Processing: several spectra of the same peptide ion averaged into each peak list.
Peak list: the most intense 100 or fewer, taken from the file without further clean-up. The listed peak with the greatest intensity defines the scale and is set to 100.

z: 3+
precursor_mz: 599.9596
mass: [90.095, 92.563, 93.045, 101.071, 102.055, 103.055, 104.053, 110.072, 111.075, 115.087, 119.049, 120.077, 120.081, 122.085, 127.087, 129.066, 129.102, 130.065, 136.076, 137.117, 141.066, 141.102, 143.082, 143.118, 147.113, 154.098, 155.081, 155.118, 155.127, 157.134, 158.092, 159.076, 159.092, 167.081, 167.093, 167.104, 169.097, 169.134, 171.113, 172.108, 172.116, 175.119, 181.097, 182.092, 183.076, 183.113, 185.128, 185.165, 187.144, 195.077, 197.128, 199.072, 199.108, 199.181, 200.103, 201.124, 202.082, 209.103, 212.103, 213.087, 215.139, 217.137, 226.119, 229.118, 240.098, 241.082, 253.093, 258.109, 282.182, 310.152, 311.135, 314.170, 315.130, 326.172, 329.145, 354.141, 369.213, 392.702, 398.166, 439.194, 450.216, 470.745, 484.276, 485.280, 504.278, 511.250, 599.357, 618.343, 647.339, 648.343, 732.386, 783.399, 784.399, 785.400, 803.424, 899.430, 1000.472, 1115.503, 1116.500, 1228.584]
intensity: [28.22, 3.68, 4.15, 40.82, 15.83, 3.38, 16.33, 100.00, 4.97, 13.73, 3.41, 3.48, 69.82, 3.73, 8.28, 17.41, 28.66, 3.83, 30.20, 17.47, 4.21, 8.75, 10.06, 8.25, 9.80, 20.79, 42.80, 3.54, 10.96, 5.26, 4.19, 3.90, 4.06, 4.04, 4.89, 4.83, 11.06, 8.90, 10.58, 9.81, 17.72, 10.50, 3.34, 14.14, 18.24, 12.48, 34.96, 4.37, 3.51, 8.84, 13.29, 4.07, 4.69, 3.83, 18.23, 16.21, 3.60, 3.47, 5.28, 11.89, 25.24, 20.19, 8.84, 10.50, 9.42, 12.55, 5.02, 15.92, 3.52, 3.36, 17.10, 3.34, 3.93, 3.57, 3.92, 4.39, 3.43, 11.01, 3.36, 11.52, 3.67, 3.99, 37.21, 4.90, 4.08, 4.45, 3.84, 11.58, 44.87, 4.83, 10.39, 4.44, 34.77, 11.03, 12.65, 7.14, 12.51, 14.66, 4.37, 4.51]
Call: QAQEILDTDHYGLER(+10) (very strong, 99%)
Molecular formula: C70[13C]6H118N18[15N]4O28 | Share of listed intensity explained: 42% | Organism: Escherichia coli | Order not fixed by the main ion series: Q1-A2, Q3-I5, G12-L13
Marked peaks: Imm-H 110.072 | y(5) 647.339 | a(1) 101.071 | y(4) 484.276 | y(1) 185.128 | y(6) 784.399 | Imm-Y 136.076 | b(2)-NH3 183.076 | b(2) 200.103 | b(3)-NH3 311.135 | Imm-E 102.055 | y(9) 1115.503 | b(2)-H2O 182.092 | y(8) 1000.472 | b(4)-H2O 439.194 | y(6)+i 785.400 | y(6)²⁺ 392.702 | a(2) 172.108 | precursor²⁺ 899.430 | Imm-H+i 111.075 | y(4)+i 485.280 | y(5)+i 648.343 | y(10) 1228.584 | TDH internal 354.141 | y(9)+i 1116.500 | AQE internal 329.145 | y(7)²⁺ 450.216 | b(3)-H2O 310.152 | y(2) 314.170

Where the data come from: This sample is of Escherichia coli origin. The data were collected using HCD fragmentation.